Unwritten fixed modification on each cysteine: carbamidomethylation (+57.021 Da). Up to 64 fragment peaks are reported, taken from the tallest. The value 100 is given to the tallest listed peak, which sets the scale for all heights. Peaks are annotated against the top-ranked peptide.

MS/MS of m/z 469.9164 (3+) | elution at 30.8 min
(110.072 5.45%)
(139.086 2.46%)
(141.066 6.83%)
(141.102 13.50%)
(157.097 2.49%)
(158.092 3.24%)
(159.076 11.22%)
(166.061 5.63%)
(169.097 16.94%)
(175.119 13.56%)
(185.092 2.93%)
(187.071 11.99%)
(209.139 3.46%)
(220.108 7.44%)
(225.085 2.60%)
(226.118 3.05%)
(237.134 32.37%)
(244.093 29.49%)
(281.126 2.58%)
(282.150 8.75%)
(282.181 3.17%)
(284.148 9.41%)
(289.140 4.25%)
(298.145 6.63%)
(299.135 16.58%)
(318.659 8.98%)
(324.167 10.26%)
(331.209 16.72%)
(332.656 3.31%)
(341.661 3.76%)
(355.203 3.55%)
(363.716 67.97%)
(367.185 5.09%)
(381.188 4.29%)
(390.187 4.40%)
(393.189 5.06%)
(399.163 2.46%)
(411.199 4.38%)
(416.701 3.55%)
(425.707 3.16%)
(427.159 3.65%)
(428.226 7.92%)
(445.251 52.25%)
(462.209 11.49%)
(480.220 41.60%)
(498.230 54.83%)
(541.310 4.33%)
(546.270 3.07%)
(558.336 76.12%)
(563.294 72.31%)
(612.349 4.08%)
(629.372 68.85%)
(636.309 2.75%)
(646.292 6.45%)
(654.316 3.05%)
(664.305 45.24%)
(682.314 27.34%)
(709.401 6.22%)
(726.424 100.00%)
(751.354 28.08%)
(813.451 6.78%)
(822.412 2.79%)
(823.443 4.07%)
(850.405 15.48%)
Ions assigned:
m/z 110.07: immonium H
m/z 141.10: internal PA-28
m/z 157.10: internal GV
m/z 158.09: y1-17
m/z 169.10: internal PA
m/z 175.12: y1
m/z 185.09: internal SP
m/z 209.14: a2
m/z 237.13: b2
m/z 282.18: internal PAL
m/z 289.14: b6-18^2
m/z 298.15: b6^2
m/z 324.17: b3
m/z 331.21: y3
m/z 332.66: b7-18^2
m/z 341.66: b7^2
m/z 355.20: y7-17^2
m/z 363.72: y7^2
m/z 390.19: b8^2
m/z 393.19: b4-18
m/z 399.16: internal HSSS
m/z 411.20: b4
m/z 416.70: b9-18^2
m/z 425.71: b9^2
m/z 428.23: y4-17
m/z 445.25: y4
m/z 480.22: b5-18
m/z 498.23: b5
m/z 541.31: y5-17
m/z 558.34: y5
m/z 612.35: y6-17
m/z 629.37: y6
m/z 654.32: a7
m/z 664.31: b7-18
m/z 682.31: b7
m/z 709.40: y7-17
m/z 726.42: y7
m/z 813.45: y8
m/z 822.41: a9
m/z 850.41: b9
Match: VHSSSPSPALNGVR - 0.99
Mods: none
Monoisotopic mass: 1406.7266 Da
Error: +0.5 ppm
Intensity explained: 74%
Bonds covered: 11 of 13
Protein match: Suppressor of cytokine signaling 6 (SOCS6, O14544)
Observed mass: 1406.727 Da
Order not shown by the fragments: V1-H2, G12-V13

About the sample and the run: Sample: Homo sapiens. These are HCD spectra.